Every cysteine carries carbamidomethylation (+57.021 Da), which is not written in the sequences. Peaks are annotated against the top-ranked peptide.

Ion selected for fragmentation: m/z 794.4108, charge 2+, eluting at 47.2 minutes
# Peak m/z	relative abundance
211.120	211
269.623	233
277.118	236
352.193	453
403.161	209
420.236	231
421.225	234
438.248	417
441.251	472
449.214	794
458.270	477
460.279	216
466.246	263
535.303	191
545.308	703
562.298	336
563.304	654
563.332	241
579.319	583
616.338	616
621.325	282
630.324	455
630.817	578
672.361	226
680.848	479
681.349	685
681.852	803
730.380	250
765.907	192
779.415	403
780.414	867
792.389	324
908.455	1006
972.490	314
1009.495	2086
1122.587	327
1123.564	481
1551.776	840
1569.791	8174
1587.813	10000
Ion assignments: y4 458.270; y5 +S 545.308; y6 +A 616.338; y7 +Y 779.415; y8 +E 908.455; y9 +T 1009.495; y10 +L 1122.587; y11++ +H 630.324; y12++ +T 680.848; y13++ +V 730.380; b4 466.246; b5 +L 579.319; b8 +TEY 972.490; y4-NH3 441.251; y11-H2O++ 621.325; b4-NH3 449.214; b5-NH3 562.298; b7-NH3 792.389; a4 438.248; precursor 1587.813; y12++ isotope 681.349; y12++ 2nd isotope 681.852
ID: QVTHLTEYASPSVR
Estimated confidence: near certain, 99%
Formula: C69H110N20O23
Calculated monoisotopic mass: 1586.8053 Da
Precursor mass error: +1.1 ppm
Backbone bonds with an ion: 10 of 13
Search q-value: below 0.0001
Species: Schizosaccharomyces pombe
Neutral mass: 1586.807 Da
Order not shown by the fragments: P11-R14

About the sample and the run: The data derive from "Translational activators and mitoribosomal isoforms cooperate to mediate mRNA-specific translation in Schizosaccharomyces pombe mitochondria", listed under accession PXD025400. Organism(s): Schizosaccharomyces pombe 927. Anti-cMyc immunoprecipitation from mitochondria (Mg2+), short SDS-PAGE migration, Coomassie staining, in-gel trypsin digestion; nanoElute C18 Aurora column 100 min gradient, timsTOF Pro PASEF DDA, m/z 100-1700. Cleavage enzyme: trypsin. The spectra were recorded on timsTOF Pro.